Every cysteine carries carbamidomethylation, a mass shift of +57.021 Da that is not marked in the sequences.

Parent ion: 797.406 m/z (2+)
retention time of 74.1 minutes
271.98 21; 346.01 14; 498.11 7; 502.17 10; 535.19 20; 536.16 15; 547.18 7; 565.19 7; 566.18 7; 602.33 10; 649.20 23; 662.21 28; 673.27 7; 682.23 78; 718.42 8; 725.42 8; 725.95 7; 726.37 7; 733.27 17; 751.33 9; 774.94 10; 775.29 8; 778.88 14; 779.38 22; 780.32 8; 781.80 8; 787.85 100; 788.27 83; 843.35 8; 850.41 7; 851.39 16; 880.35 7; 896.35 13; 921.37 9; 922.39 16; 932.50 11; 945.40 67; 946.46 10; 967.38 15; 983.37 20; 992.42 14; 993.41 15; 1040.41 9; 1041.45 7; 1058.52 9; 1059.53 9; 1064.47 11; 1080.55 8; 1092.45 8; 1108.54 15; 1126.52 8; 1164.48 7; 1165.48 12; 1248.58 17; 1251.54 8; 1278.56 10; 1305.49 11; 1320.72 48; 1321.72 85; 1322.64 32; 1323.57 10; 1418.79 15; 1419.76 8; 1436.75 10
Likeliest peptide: ALELALSYACGVGGGR
Confidence: 0.99
PTMs: only the fixed ones | Calculated mass: 1592.7981 Da | Explained intensity: 24% | Bond coverage: 8 of 15 | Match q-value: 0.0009 | Peptide ends: one end was not made by the enzyme | Order taken from the database: A1-A5, G11-V12, G14-R16
Annotation:
mz,ion
271.98,y(3)-NH3
346.01,y(4)
498.11,b(5)
502.17,y(6)
662.21,y(7)
733.27,y(8)
788.27,p-H2O++
843.35,b(8)-H2O
896.35,y(9)
932.50,b(9)
983.37,y(10)
1064.47,a(10)
1092.45,b(10)
1248.58,b(12)
1305.49,b(13)

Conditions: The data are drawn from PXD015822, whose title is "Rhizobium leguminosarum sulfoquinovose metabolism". Organism(s): Rhizobium cf. leguminosarum. The study examines how Rhizobium leguminosarum metabolises sulfoquinovose by comparing whole-cell proteomes of cultures grown with and without sulfoquinovose. Five biological replicates per growth condition were analysed by label-free quantification. Conditions of this sample: material: whole cell lysate; treatment: sulfoquinovose. enzyme=trypsin. Peptides were fragmented with CID and the spectra were recorded on LTQ Orbitrap Elite. MS2 resolution: low (0.5 m/z tolerance).